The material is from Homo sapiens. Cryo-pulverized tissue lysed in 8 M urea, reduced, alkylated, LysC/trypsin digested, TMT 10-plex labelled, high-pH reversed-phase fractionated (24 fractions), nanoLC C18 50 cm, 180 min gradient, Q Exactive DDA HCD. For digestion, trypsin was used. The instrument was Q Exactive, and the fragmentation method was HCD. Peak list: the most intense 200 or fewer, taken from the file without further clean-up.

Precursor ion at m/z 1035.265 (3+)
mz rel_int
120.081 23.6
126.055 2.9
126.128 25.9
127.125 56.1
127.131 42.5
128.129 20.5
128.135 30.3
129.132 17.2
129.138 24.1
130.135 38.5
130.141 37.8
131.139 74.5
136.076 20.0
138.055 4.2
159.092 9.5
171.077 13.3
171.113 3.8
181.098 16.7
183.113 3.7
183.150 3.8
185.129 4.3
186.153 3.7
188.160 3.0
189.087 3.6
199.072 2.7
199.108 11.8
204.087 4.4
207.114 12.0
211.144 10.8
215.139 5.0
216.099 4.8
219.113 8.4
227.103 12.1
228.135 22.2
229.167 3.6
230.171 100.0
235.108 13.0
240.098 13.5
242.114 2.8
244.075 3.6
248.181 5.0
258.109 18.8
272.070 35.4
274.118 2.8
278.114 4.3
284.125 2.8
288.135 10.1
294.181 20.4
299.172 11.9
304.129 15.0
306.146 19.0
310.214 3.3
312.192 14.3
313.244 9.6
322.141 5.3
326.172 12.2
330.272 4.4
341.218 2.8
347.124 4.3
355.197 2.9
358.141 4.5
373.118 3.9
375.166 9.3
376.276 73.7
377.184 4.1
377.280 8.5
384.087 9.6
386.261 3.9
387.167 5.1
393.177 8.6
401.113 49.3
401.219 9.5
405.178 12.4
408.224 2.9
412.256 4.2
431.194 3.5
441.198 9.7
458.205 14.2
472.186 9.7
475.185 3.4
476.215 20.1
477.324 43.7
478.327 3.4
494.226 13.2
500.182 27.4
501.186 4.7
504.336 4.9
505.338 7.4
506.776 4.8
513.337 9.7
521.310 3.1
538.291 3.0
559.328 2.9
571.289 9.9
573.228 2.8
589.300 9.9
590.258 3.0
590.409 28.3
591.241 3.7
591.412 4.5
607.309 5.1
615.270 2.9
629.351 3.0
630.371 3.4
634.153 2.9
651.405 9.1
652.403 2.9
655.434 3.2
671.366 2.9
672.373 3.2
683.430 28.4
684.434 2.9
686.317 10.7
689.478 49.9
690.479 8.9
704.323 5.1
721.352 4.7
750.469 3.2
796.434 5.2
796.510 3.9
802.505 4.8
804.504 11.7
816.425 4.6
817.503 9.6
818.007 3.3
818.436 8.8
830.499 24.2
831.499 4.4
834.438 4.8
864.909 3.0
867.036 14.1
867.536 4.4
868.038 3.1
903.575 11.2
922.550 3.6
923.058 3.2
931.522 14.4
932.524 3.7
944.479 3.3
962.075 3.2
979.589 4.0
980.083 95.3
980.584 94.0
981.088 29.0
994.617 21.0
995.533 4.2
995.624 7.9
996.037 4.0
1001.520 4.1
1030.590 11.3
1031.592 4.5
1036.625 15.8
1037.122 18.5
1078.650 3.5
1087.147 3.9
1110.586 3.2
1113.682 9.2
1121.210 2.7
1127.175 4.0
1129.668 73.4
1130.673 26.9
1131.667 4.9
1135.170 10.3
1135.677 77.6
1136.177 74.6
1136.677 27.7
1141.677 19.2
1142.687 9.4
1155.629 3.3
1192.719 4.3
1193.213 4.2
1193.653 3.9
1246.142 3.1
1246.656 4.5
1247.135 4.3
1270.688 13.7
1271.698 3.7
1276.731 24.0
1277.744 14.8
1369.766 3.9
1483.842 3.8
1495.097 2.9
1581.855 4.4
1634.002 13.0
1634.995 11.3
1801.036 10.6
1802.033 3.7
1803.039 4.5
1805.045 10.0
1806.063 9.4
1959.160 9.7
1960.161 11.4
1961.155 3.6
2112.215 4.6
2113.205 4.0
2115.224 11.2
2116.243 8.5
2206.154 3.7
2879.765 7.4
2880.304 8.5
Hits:
* TSSFALNLPTLPEVK[TMT6plex]FPEVDVLTK[TMT6plex] (almost certain, 99%)
Modified residues: a TMT 6/10/11-plex tag on K15 and a TMT 6/10/11-plex tag on K24 | Formula: C139[13C]8H237N29[15N]2O41 | Bonds covered: 17 of 23 | Order not shown by the fragments: T1-S2, S3-A5, T10-L11, P12-E13, P17-E18
Interpreted peaks: imm. F at 120.081, tag reporter at 126.128, tag reporter at 127.125, tag reporter at 127.131, tag reporter at 128.129, tag reporter at 128.135, tag reporter at 129.132, tag reporter at 129.138, tag reporter at 130.135, tag reporter at 130.141, tag reporter at 131.139, b2-H2O+ at 171.077, int PT-CO at 171.113, int PT-H2O at 181.098, int LP-CO at 183.150, int AL at 185.129, b2+ at 189.087, int PT at 199.108, int SF-CO at 207.114, int LP at 211.144, int TL at 215.139, int FA at 219.113, int PE at 227.103, int LN at 228.135, cleaved tag at 230.171, int SF at 235.108, b3-H2O+ at 258.109, int SFA-H2O at 288.135, int LPT-H2O at 294.181, int ALN at 299.172, int SSF-H2O at 304.129, int SFA at 306.146, int LPT at 312.192, int SSF at 322.141, int PEV at 326.172, int LNL at 341.218, y1+ at 376.276, y1+ M+1 at 377.280, int SSFA at 393.177, b4-H2O+ at 405.178, int ALNL at 412.256, int PEVD at 441.198, b5-H2O+ at 476.215, y2+ at 477.324, y2+ M+1 at 478.327, b5+ at 494.226, int K[TMT6plex]F at 505.338, int PTLPE at 538.291, b6-H2O+ at 589.300, y3+ at 590.409, y3+ M+1 at 591.412, b6+ at 607.309, int PEVK[TMT6plex] at 683.430, int PEVK[TMT6plex] M+1 at 684.434, y4+ at 689.478, y4+ M+1 at 690.479, b7-NH3+ at 704.323, b7+ at 721.352, y5+ at 804.504, b8-H2O+ at 816.425, y10++ at 817.503, y10++ M+1 at 818.007, int PEVK[TMT6plex]F at 830.499, int PEVK[TMT6plex]F M+1 at 831.499, b8+ at 834.438, y11++ at 867.036, y11++ M+1 at 867.536, y11++ M+2 at 868.038, y6+ at 903.575, y12-H2O++ at 922.550, y12-H2O++ M+1 at 923.058, y13++ at 980.083, y13++ M+1 at 980.584, y13++ M+2 at 981.088, y15++ at 1087.147, y8+ at 1129.668, y8+ M+1 at 1130.673, y8+ M+2 at 1131.667, y16++ at 1135.677, y16++ M+1 at 1136.177, y16++ M+2 at 1136.677, y9+ at 1276.731, y9+ M+1 at 1277.744, y10+ at 1634.002, y10+ M+1 at 1634.995, y13+ at 1959.160, y13+ M+1 at 1960.161, y13+ M+2 at 1961.155